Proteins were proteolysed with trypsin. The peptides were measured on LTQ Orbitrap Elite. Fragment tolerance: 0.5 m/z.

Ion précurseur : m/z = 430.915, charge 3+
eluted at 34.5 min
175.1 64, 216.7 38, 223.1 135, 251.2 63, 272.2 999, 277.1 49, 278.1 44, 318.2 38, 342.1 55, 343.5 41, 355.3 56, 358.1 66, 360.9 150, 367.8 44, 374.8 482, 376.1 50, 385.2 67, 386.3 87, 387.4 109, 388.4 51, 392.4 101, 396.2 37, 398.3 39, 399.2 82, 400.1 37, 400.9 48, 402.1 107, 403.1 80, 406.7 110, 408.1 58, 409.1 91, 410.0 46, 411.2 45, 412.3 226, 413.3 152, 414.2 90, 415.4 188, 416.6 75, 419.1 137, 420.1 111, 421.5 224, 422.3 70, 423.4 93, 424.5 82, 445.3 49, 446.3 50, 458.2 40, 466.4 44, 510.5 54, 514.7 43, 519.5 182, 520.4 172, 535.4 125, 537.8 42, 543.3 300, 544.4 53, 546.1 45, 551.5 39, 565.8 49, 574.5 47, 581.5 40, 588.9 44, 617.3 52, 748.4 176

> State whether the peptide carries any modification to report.
No, none to report.

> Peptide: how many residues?
12 residues in total.

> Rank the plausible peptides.
IHPPFGVPALSR
Assignment confidence: secure, 99%

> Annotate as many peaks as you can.
y1: 175.1
a2 or b4^2: 223.1
b2: 251.2
y5^2: 272.2
b7^2: 374.8
b8^2: 423.4
b4: 445.3
y4: 446.3
y5: 543.3
y5 iso1: 544.4
b7: 748.4